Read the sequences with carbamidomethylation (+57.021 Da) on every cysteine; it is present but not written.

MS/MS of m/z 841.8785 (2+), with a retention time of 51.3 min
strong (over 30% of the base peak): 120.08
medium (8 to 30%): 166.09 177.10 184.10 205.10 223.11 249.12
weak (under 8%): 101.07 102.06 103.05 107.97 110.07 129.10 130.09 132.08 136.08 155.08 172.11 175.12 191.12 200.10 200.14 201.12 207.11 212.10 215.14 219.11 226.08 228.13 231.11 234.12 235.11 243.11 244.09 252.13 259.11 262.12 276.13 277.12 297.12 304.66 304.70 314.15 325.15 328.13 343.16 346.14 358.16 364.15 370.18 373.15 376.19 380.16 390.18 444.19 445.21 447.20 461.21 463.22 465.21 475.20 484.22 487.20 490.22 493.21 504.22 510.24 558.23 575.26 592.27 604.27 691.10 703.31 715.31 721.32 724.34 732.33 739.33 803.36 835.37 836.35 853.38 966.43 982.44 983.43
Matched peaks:
166.09 → y1 +F
223.11 → y2 +G
370.18 → y3 +F
277.12 → b2 +EF
364.15 → b3 +S
739.33 → b5 +FK(succ)
853.38 → b6 +N
205.10 → y2-H2O
259.11 → b2-H2O
346.14 → b3-H2O
493.21 → b4-H2O
721.32 → b5-H2O
836.35 → b6-NH3
982.44 → b7-H2O
102.06 → a1
249.12 → a2
172.11 → internal QA-CO
191.12 → internal AF-CO
200.10 → internal QA
207.11 → internal FS-CO
219.11 → internal AF
234.12 → internal NF-CO
235.11 → internal FS
243.11 → internal NQ
262.12 → internal NF
276.13 → internal AFG
314.15 → internal NQA
343.16 → internal K(succ)N
376.19 → internal FK(succ)
390.18 → internal FNQ
445.21 → internal SFK(succ)-H2O
461.21 → internal FNQA
463.22 → internal SFK(succ)
504.22 → internal NFNQ
101.07 → imm Q
120.08 → imm F
Best hit: EFSFK(succ)NFNQAFGF
Assignment confidence: 0.90
Runners-up: none found
Mods: succinylation on K5
Molecular formula: C81H103N17O23
Share of listed intensity explained: 68%
Bonds covered: 7 of 12
Protein match: Pterin-4-alpha-carbinolamine dehydratase 2 (Pcbd2, Q9CZL5)
Protein's organism: Mus musculus
Precursor neutral mass: 1681.742 Da

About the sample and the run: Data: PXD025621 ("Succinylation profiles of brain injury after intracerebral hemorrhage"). The sample originates from Mus musculus. The study asks how lysine succinylation of brain proteins changes after intracerebral hemorrhage in mice. Hemorrhage was induced by collagenase injection into the left striatum, with saline-injected sham controls. Brain tissue was taken 3 days later for label-free quantitative succinylproteomics, with three biological replicates per group. For digestion, trypsin was used. Mass spectrometer Q Exactive HF, fragmentation HCD.